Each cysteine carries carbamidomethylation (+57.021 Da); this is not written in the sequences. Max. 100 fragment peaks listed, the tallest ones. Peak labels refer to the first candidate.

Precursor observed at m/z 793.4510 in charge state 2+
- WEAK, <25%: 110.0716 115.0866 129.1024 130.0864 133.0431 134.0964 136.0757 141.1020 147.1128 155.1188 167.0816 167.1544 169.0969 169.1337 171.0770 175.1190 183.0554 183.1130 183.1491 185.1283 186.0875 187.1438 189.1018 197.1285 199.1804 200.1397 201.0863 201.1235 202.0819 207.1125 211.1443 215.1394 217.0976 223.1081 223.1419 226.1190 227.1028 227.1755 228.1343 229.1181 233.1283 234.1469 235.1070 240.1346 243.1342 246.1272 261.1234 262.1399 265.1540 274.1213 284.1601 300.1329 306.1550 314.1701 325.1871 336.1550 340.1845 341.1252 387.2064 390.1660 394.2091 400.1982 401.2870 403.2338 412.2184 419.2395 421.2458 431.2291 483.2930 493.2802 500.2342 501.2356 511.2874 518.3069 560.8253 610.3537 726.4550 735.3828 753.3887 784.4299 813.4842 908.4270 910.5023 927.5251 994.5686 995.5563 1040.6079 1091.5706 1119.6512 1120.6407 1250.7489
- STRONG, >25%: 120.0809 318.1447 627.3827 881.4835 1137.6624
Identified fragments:
| m/z | ion |
|---|---|
| 175.1190 | y1 +R |
| 401.2870 | y3 +IL |
| 627.3827 | y5 +PE |
| 726.4550 | y6 +V |
| 813.4842 | y7 +S |
| 927.5251 | y8 +N |
| 1040.6079 | y9 +L |
| 1137.6624 | y10 +P |
| 1250.7489 | y11 +L |
| 235.1070 | b2 +FS |
| 336.1550 | b3 +T |
| 610.3537 | y5-17 |
| 910.5023 | y8-17 |
| 1119.6512 | y10-18 |
| 1120.6407 | y10-17 |
| 560.8253 | y10-17^2 |
| 217.0976 | b2-18 |
| 318.1447 | b3-18 |
| 431.2291 | b4-18 |
| 207.1125 | a2 |
| 169.1337 | internal VP-28 |
| 183.1491 | internal LP-28 |
| 187.1438 | internal TL-28 |
| 197.1285 | internal VP |
| 199.1804 | internal IL-28 |
| 200.1397 | internal LN-28 |
| 202.0819 | internal NS |
| 211.1443 | internal LP |
| 215.1394 | internal TL |
| 227.1028 | internal PE |
| 227.1755 | internal IL |
| 228.1343 | internal LN |
| 243.1342 | internal EI |
| 284.1601 | internal SVP |
| 325.1871 | internal PLN |
| 340.1845 | internal PEI |
| 412.2184 | internal PLNS |
| 511.2874 | internal PLNSV |
| 120.0809 | imm. F |
Candidates:
1. FSTLPLNSVPEILR (99%)
Theoretical neutral mass: 1584.8875 Da
Backbone bonds with an ion: 10 of 13
Observed mass: 1584.887 Da

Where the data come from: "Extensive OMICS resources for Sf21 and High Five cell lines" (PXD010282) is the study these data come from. Organisms in this study: Spodoptera frugiperda and Trichoplusia ni. Sample details: strain: Sf21; material: cells; extract: tryptic peptides, high pH reversed-phase prefractionated; method: MaxQuant Andromeda peak list, HCD FTMS. Digest: trypsin. Processing: isotope clusters collapsed and converted to charge 1; other peaks left as measured.